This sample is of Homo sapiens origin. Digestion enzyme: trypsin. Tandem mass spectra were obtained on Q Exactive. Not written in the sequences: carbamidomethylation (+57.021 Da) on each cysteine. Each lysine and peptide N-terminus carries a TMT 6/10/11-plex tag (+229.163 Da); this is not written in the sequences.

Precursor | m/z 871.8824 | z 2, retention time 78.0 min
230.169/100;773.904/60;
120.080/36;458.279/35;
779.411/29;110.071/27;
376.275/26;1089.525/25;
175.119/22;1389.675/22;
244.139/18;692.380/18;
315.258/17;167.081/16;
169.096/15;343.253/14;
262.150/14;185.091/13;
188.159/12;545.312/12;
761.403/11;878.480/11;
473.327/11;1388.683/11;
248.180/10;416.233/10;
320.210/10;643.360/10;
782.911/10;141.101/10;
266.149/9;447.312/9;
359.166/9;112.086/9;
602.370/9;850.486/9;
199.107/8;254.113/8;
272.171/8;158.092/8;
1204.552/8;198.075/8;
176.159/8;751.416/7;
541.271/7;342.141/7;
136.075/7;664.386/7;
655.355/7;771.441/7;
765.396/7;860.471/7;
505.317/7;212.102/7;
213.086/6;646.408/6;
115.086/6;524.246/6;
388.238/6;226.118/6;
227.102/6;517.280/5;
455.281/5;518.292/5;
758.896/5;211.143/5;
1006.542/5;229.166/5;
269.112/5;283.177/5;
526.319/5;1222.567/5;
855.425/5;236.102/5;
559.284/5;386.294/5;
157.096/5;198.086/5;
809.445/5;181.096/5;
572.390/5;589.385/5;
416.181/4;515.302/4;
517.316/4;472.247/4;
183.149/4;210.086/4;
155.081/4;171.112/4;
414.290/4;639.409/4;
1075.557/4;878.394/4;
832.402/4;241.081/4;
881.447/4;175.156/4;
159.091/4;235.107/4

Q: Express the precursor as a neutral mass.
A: Subtract 1.00728 from the m/z and multiply the result by 2: 1741.750 Da.

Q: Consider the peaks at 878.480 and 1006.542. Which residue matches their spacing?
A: For a gap of 128.062, the match is glutamine (Q), with residue mass 128.059.

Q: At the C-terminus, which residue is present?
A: Arginine, symbol R.

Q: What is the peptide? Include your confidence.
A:
  IDSFSVQS[Phospho]LDS[Phospho]R - 99%

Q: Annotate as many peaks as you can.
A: immonium R-NH3 112.086, immonium F 120.080, y1-NH3 158.092, y1 175.119, tag ion 230.169, y2-H3PO4 244.139, a1 315.258, b1 343.253, y3-H3PO4 359.166, b2 458.279, y4-H3PO4 472.247, a3 517.316, b3 545.312, a4 664.386, b4 692.380, a5 751.416, b5-H2O 761.403, b5 779.411, a6 850.486, b6-H2O 860.471, b6 878.480, b7 1006.542, b8-H3PO4 1075.557

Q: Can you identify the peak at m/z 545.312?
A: The ion observed at m/z 545.312 is b3. It represents the first 3 residues (IDS), charge 1+.